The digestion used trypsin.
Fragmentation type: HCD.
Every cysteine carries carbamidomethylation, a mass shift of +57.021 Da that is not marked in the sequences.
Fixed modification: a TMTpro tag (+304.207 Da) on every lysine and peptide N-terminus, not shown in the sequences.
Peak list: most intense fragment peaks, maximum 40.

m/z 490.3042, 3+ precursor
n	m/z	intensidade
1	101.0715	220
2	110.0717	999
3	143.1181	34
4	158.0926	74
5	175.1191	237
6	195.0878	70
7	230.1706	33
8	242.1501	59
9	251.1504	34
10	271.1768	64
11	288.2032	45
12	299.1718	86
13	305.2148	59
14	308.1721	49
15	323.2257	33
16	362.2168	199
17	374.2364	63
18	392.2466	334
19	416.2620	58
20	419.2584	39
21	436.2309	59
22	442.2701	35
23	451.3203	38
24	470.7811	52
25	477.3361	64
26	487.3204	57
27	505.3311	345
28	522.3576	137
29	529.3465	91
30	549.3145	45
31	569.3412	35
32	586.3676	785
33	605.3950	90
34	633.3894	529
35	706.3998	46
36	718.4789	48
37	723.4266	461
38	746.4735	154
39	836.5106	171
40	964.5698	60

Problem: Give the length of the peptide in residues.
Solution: 10 residues.

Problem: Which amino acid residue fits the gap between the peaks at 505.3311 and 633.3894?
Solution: The step is 128.0583; glutamine (Q) has residue mass 128.0586 and matches it.

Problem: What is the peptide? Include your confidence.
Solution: SLQLHGLQLR
Chance of being right: 0.99

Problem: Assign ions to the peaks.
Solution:
101.0715  imm. Q
110.0717  imm. H
158.0926  y1-NH3
175.1191  y1
195.0878  HG internal
242.1501  LQ internal
251.1504  LH internal
271.1768  y2-NH3
288.2032  y2
299.1718  GLQ internal
305.2148  tag ion
308.1721  LHG internal
362.2168  y6^2+
392.2466  b1
416.2620  y3
436.2309  QLHG internal
442.2701  b5^2+
470.7811  b6^2+
477.3361  a2
487.3204  b2-H2O
505.3311  b2
529.3465  y4
569.3412  y5-NH3
586.3676  y5
605.3950  a3
633.3894  b3
706.3998  y6-NH3
718.4789  a4
723.4266  y6
746.4735  b4
836.5106  y7
964.5698  y8